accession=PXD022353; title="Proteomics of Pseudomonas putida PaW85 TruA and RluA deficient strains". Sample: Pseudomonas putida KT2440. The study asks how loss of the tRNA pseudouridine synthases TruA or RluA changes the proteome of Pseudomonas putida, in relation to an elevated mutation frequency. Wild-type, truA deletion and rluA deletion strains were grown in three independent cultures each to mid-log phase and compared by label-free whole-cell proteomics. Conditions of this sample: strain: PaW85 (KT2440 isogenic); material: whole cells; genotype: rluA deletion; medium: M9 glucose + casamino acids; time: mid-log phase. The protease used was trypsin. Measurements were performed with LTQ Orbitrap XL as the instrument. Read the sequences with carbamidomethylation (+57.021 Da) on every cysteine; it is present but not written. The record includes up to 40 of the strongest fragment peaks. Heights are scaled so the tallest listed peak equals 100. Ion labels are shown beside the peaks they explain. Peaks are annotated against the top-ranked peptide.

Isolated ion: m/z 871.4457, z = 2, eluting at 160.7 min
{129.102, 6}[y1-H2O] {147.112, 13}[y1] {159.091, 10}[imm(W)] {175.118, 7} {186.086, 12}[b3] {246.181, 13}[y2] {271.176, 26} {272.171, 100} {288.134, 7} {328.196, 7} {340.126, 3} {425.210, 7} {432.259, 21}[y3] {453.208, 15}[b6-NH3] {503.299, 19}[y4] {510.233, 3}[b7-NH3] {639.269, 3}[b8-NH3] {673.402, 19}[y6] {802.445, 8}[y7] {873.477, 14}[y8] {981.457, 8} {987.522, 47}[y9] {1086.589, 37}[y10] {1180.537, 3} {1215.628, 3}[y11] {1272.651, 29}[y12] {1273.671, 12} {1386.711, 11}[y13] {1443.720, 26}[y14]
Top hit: AGGLGNGEVNAEGLAWVK, 99%
PTMs: none; Monoisotopic mass: 1740.8795 Da; Protein: Exopolyphosphatase (ppx, Q88CG5)